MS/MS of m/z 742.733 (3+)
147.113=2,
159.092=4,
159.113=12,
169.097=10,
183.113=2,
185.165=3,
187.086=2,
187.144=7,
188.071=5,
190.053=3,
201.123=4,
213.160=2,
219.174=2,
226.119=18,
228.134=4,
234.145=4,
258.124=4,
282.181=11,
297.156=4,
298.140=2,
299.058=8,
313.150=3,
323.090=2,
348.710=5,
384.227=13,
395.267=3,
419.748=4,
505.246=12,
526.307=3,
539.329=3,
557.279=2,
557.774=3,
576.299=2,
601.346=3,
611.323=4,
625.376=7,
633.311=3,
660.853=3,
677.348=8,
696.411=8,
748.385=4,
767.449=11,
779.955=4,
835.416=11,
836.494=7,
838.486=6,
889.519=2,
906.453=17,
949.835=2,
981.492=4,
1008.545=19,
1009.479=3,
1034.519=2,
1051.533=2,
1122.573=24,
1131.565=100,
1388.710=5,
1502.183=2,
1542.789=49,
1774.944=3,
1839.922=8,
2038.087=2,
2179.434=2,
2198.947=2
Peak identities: y1+ 147.113; y2+ 234.145; y6+ 576.299; y7+ 677.348; y8+ 748.385; y9+ 835.416; y10+ 906.453; y11+ 1034.519; y12+ 1131.565; y12-H2O++ 557.279; y12-NH3++ 557.774; b2-H2O+ 169.097; b20-H2O+ 1774.944; a2+ 159.113; int(PAI) 282.181; int(APQ) 297.156; int(PAIL) 395.267; int(PAILM) 526.307; int(PAILMV) 625.376
Best candidate: SVPAILMVAAAAPQASATAAEASK
Estimated probability: 90%
Calculated monoisotopic mass: 2225.1726 Da | Bonds covered: 9 of 23 | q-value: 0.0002 | Residues whose order the peaks leave open: S1-A12, A19-A22

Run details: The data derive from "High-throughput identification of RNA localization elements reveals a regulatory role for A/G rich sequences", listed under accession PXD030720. Species sampled: Mus musculus. Sample conditions: material: RNA pull-down eluate from differentiated neuronal cell lysate; extract: desthiobiotinylated RNA affinity purification. Digestion of the proteins employed trypsin. The mass spectrometer used for acquisition was Q Exactive HF. Fragments with a clear isotope pattern were recalculated as singly charged ions.